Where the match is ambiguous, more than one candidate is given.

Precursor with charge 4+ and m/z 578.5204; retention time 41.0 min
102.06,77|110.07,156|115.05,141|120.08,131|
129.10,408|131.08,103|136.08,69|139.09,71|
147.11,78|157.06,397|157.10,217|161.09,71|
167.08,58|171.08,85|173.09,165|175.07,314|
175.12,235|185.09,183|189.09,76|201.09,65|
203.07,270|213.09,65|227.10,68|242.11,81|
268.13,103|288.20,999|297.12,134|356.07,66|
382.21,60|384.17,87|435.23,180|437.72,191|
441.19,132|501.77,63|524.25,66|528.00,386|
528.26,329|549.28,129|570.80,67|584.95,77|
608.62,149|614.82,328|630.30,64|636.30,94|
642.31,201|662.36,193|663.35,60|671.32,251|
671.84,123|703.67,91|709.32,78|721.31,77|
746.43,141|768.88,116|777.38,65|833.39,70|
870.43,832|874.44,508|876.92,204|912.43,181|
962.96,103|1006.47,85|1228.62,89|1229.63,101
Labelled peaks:
ion	m/z
y(1) +R	175.12
y(3) +PY	435.23
y(4) +N	549.28
y(5) +I	662.36
y(6) +D	777.38
y(7) +P	874.44
y(7)^2+	437.72
y(8)^2+ +K	501.77
y(10) +PE	1228.62
y(10)^2+	614.82
y(11)^2+ +N	671.84
y(13)^2+ +GH	768.88
y(15)^2+ +SE	876.92
y(15)^3+	584.95
y(16)^2+ +A	912.43
y(16)^3+	608.62
y(17)^2+ +T	962.96
y(17)^3+	642.31
y(18)^2+ +S	1006.47
y(18)^3+	671.32
y(19)^3+ +P	703.67
y(19)^4+	528.00
b(2) +SD	203.07
a(2)	175.07
int. PS-CO	157.10
int. ST-CO	161.09
int. PS-H2O	167.08
int. ST-H2O	171.08
int. TA	173.09
int. PS	185.09
int. ST	189.09
int. DP	213.09
int. PE	227.10
imm(E)	102.06
imm(H)	110.07
imm(Y)	136.08
y(19)^4+ M+1	528.26
y(10) M+1	1229.63
Proposed peptide: SDPSTASEGHNPEKPDINPYR (secure)
Molecular formula: C97H147N29O37
Calculated monoisotopic mass: 2310.0513 Da
Error: +0.5 ppm
Share of listed intensity explained: 58%
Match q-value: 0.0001
Residues whose order the peaks leave open: S1-D2, S7-E8, G9-H10, P12-E13, P19-Y20

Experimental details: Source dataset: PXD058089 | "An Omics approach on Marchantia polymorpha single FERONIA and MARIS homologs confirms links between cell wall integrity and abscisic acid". Organism: Marchantia polymorpha. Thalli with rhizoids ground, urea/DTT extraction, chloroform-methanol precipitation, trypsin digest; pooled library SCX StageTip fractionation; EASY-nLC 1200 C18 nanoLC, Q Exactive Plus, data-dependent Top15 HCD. The digesting enzyme was trypsin. Instrument: Q Exactive Plus (fragmentation by HCD).